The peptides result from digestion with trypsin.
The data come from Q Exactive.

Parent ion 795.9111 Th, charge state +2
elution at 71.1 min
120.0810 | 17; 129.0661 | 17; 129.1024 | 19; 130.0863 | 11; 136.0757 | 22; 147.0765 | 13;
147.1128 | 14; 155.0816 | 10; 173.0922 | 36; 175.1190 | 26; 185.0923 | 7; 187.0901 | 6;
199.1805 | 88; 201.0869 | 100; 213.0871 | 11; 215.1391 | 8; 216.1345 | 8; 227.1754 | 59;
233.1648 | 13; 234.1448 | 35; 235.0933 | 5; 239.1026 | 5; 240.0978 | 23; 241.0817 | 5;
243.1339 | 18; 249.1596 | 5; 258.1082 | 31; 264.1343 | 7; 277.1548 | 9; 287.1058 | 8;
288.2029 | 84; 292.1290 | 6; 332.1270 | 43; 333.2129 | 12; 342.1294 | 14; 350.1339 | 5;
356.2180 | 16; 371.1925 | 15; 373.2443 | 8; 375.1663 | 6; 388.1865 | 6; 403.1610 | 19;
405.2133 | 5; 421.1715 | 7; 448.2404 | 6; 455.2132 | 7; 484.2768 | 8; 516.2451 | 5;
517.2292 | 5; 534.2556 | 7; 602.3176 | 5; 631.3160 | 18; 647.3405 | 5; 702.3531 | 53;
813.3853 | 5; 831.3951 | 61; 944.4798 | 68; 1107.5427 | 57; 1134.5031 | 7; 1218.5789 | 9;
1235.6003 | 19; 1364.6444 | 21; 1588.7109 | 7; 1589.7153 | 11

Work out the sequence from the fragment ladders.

The precursor m/z of 795.9111 at charge 2+ translates to a neutral mass of 1589.808 Da.

y series, C-terminal residue first, counted from water plus a proton (19.018):
y1 175.1190: +156.1012 = R
y2 288.2029: +113.0839 = L/I
y(n) 631.3160: +343.1131 = a stretch that the mass alone does not identify
y(n) 702.3531: +71.0371 = A
y(n) 831.3951: +129.0420 = E
y(n) 944.4798: +113.0847 = L/I
y(n) 1107.5427: +163.0629 = Y
y(n) 1235.6003: +128.0576 = Q
y(n) 1364.6444: +129.0441 = E
Going from the last y ion to the whole peptide (MH+): 226.17 = a gap consistent with L/I + L/I

From a start of one proton (1.007), the b ions read from the N-terminal end:
b2 227.1754: +226.1681 = a gap consistent with L/I + L/I
b3 356.2180: +129.0426 = E
b4 484.2768: +128.0588 = Q
b5 647.3405: +163.0637 = Y

Together the steps give <226.1681>EQYLEA<343.1131>LR, with each open stretch written as its mass. L is written for L/I.

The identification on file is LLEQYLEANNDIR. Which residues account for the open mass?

Gap 226.1681 -> LL (226.168)
Gap 343.1131 -> NND (343.113)
Its calculated mass is 1589.805 Da, and the precursor gives 1589.808.

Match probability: 0.99
Labelled peaks: 136.0757 imm. Y; 173.0922 internal EA-CO; 175.1190 y1; 199.1805 a2; 201.0869 internal EA; 215.1391 internal LE-CO; 227.1754 b2; 240.0978 internal EQ-H2O; 243.1339 internal LE; 249.1596 internal YL-CO; 258.1082 internal EQ; 264.1343 internal QY-CO; 277.1548 internal YL; 288.2029 y2; 292.1290 internal QY; 356.2180 b3; 371.1925 internal LEQ; 403.1610 internal EQY-H2O; 405.2133 internal QYL; 421.1715 internal EQY; 484.2768 b4; 534.2556 internal LEQY; 631.3160 y5; 647.3405 b5; 702.3531 y6; 813.3853 y7-H2O; 831.3951 y7; 944.4798 y8; 1107.5427 y9; 1218.5789 y10-NH3; 1235.6003 y10; 1364.6444 y11